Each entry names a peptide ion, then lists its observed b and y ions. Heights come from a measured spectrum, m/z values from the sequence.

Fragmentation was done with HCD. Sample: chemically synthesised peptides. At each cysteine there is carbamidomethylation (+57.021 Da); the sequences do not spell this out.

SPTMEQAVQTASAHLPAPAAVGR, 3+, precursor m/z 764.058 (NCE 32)
175.119 : 4 y1,
185.092 : 9 b2,
286.140 : 11 b3,
546.223 : 6 b5,
570.336 : 6 y6,
641.373 : 2 y7,
659.865 : 3 y14 2+,
720.333 : 9 b14 2+,
723.894 : 6 y15 2+,
738.426 : 100 y8,
745.319 : 3 b7,
773.428 : 9 y16 2+,
808.947 : 10 y17 2+,
844.387 : 3 b8,
851.510 : 18 y9,
872.976 : 9 y18 2+,
937.498 : 15 y19 2+,
988.569 : 11 y10,
1003.018 : 9 y20 2+,
1053.542 : 8 y21 2+,
1059.606 : 3 y11,
1146.638 : 9 y12,
1217.675 : 3 y13

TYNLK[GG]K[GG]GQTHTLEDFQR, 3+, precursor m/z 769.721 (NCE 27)
175.119 : 12 y1,
265.118 : 22 b2,
379.161 : 25 b3,
450.246 : 22 y3,
492.245 : 9 b4,
523.257 : 10 y8 2+,
565.273 : 12 y4,
573.781 : 7 y9 2+,
666.321 : 59 y11 2+,
694.315 : 16 y5,
734.383 : 13 b5,
787.390 : 76 y12 2+,
807.400 : 19 y6,
908.447 : 100 y7,
929.458 : 8 b14 2+,
965.000 : 54 y14 2+,
976.521 : 12 b6,
1022.022 : 83 y15 2+,
1045.506 : 8 y8,
1146.554 : 7 y9,
1331.634 : 7 y11

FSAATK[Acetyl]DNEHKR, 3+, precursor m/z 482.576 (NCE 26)
175.119 : 6 y1,
235.108 : 17 b2,
303.214 : 3 y2,
306.145 : 3 b3,
342.183 : 2 y5 2+,
399.696 : 1 y6 2+,
440.273 : 3 y3,
484.749 : 8 y7 2+,
535.273 : 30 y8 2+,
569.315 : 1 y4,
570.791 : 42 y9 2+,
606.310 : 100 y10 2+,
649.826 : 79 y11 2+,
683.358 : 4 y5,
798.385 : 5 y6,
968.491 : 2 y7,
1069.538 : 1 y8

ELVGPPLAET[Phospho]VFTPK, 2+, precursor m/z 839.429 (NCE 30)
147.113 : 13 y1,
243.134 : 34 b2,
244.166 : 31 y2,
342.202 : 7 b3,
345.213 : 20 y3,
399.224 : 4 b4,
492.282 : 11 y4,
640.320 : 100 y11 2+,
668.831 : 24 y12 2+,
718.365 : 16 y13 2+,
772.364 : 5 y6,
901.407 : 5 y7,
972.444 : 13 y8,
1182.581 : 35 y10,
1279.633 : 23 y11,
1336.655 : 34 y12,
1435.723 : 10 y13

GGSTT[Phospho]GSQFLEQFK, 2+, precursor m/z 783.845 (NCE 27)
115.050 : 2 b2,
147.113 : 27 y1,
202.082 : 11 b3,
294.181 : 50 y2,
303.130 : 9 b4,
422.240 : 44 y3,
542.277 : 4 y9 2+,
551.282 : 88 y4,
664.366 : 62 y5,
683.308 : 12 y11 2+,
726.824 : 12 y12 2+,
811.435 : 83 y6,
903.324 : 7 b9,
939.493 : 62 y7,
1026.526 : 52 y8,
1083.547 : 100 y9,
1145.451 : 6 b11,
1264.561 : 20 y10

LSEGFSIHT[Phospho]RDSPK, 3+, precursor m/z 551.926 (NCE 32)
147.113 : 49 y1,
201.123 : 56 b2,
244.166 : 56 y2,
331.198 : 37 y3,
387.187 : 8 b4,
446.225 : 7 y4,
560.761 : 14 y9 2+,
602.326 : 14 y5,
634.295 : 13 y10 2+,
662.806 : 54 y11 2+,
727.327 : 37 y12 2+,
770.843 : 100 y13 2+

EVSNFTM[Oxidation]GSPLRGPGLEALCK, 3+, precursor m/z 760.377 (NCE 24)
147.113 : 3 y1,
229.118 : 28 b2,
307.143 : 7 y2,
316.150 : 4 b3,
420.228 : 3 y3,
430.193 : 3 b4,
444.236 : 2 y8 2+,
491.265 : 5 y4,
550.798 : 8 y10 2+,
577.262 : 8 b5,
607.340 : 1 y11 2+,
620.307 : 3 y5,
655.866 : 49 y12 2+,
668.322 : 2 b12 2+,
699.382 : 12 y13 2+,
727.893 : 59 y14 2+,
790.413 : 1 y7,
801.411 : 43 y15 2+,
851.934 : 100 y16 2+,
887.466 : 3 y8,
925.469 : 40 y17 2+,
930.451 : 2 b18 2+,
944.487 : 7 y9,
982.490 : 22 y18 2+,
1026.006 : 82 y19 2+,
1075.540 : 1 y20 2+

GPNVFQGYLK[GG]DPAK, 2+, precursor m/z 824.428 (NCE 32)
147.113 : 23 y1,
155.081 : 21 b2,
218.150 : 16 y2,
269.124 : 79 b3,
315.203 : 100 y3,
368.193 : 47 b4,
430.230 : 31 y4,
515.261 : 16 b5,
643.320 : 11 b6,
672.367 : 34 y5,
785.452 : 30 y6,
948.515 : 19 y7,
976.489 : 5 b9,
1005.536 : 94 y8,
1133.595 : 35 y9,
1280.663 : 85 y10,
1333.654 : 9 b11,
1379.732 : 15 y11,
1493.775 : 5 y12

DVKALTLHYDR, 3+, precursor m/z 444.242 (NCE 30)
175.119 : 63 y1,
215.103 : 9 b2,
290.146 : 10 y2,
295.638 : 71 y4 2+,
352.180 : 15 y5 2+,
402.704 : 29 y6 2+,
414.235 : 10 b4,
453.209 : 100 y3,
459.246 : 36 y7 2+,
494.764 : 81 y8 2+,
558.812 : 90 y9 2+,
578.803 : 2 b10 2+,
590.268 : 88 y4,
628.366 : 8 b6,
703.352 : 31 y5,
741.451 : 5 b7,
804.400 : 45 y6,
917.484 : 19 y7,
988.521 : 19 y8

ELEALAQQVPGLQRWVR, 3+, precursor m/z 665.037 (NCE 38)
175.119 : 42 y1,
243.134 : 28 b2,
274.187 : 2 y2,
372.177 : 12 b3,
443.214 : 6 b4,
457.770 : 1 y7 2+,
460.267 : 5 y3,
506.296 : 47 y8 2+,
555.830 : 19 y9 2+,
616.368 : 1 y4,
619.859 : 26 y10 2+,
683.889 : 42 y11 2+,
719.407 : 100 y12 2+,
767.423 : 2 b14 2+,
775.949 : 39 y13 2+,
811.468 : 42 y14 2+,
875.989 : 40 y15 2+,
1011.585 : 26 y8,
1110.653 : 2 y9,
1238.712 : 2 y10

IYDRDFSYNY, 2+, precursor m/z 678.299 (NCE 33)
182.081 : 57 y1,
277.155 : 8 b2,
296.124 : 35 y2,
449.209 : 3 b7 2+,
548.283 : 13 b4,
663.310 : 31 b5,
810.378 : 28 b6,
897.410 : 100 b7,
964.416 : 6 y7,
1060.473 : 73 b8,
1079.443 : 24 y8,
1174.516 : 42 b9,
1242.506 : 13 y9

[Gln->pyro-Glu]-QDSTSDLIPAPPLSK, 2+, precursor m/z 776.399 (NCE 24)
147.113 : 3 y1,
415.146 : 9 b4,
502.178 : 3 b5,
541.334 : 22 y5,
612.372 : 2 y6,
617.205 : 33 b6,
709.424 : 100 y7,
730.289 : 36 b7,
822.508 : 11 y8,
843.373 : 14 b8,
935.592 : 4 y9,
1011.463 : 1 b10,
1050.619 : 3 y10,
1137.651 : 2 y11,
1405.685 : 1 b14

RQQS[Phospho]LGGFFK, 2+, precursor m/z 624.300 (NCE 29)
147.113 : 100 y1,
285.167 : 18 b2,
294.181 : 100 y2,
413.226 : 20 b3,
441.250 : 21 y3,
498.271 : 19 y4,
555.293 : 30 y5,
668.377 : 37 y6,
750.329 : 13 b6,
807.351 : 29 b7,
835.375 : 9 y7,
954.419 : 72 b8,
1101.488 : 35 b9

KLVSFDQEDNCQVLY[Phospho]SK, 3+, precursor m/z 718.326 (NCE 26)
147.113 : 11 y1,
234.145 : 24 y2,
242.186 : 3 b2,
341.255 : 26 b3,
428.287 : 6 b4,
477.174 : 55 y3,
489.212 : 16 y7 2+,
531.759 : 2 b9 2+,
546.233 : 3 y8 2+,
575.355 : 13 b5,
588.780 : 12 b10 2+,
590.259 : 100 y4,
668.796 : 31 b11 2+,
689.327 : 71 y5,
690.382 : 16 b6,
732.825 : 13 b12 2+,
782.359 : 10 b13 2+,
817.386 : 14 y6,
818.441 : 12 b7,
947.483 : 10 b8,
977.416 : 12 y7,
1062.510 : 17 b9,
1091.459 : 7 y8,
1176.553 : 17 b10,
1206.486 : 8 y9,
1335.529 : 2 y10,
1336.584 : 3 b11,
1464.642 : 3 b12